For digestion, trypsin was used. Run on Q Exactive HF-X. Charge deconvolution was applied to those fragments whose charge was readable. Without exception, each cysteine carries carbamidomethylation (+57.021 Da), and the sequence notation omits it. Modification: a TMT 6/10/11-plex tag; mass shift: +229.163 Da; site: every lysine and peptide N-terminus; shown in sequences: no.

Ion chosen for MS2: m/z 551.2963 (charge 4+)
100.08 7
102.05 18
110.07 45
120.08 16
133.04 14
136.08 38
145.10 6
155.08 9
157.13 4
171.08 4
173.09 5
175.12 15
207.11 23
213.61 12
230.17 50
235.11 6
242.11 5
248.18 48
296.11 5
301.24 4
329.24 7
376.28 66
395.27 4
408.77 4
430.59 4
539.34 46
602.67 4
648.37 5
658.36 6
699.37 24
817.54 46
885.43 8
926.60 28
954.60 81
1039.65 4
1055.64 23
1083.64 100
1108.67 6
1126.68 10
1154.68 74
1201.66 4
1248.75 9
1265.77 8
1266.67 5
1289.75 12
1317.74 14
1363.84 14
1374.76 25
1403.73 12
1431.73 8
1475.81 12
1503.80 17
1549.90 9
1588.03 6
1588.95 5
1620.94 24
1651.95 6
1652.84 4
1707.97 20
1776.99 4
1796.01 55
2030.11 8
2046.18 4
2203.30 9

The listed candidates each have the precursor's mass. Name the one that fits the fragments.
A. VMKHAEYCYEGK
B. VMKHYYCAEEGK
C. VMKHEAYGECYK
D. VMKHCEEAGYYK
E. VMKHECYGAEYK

VMKHEAYGECYK, labeled C. The b and y ion matches total 7 for A, 5 for B, 12 for C, 5 for D and 6 for E.

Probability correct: 0.99
Fragment annotation: Imm-E at 102.05; Imm-H at 110.07; Imm-C(cam) at 133.04; Imm-Y at 136.08; AY-CO internal at 207.11; intact tag at 230.17; AY internal at 235.11; a_1 at 301.24; b_1 at 329.24; y_1 at 376.28; y_2 at 539.34; y_3 at 699.37; b_3 at 817.54; y_5 at 885.43; a_4 at 926.60; b_4 at 954.60; a_5 at 1055.64; b_5 at 1083.64; a_6 at 1126.68; b_6 at 1154.68; a_7 at 1289.75; b_7 at 1317.74; b_8 at 1374.76; a_9 at 1475.81; b_9 at 1503.80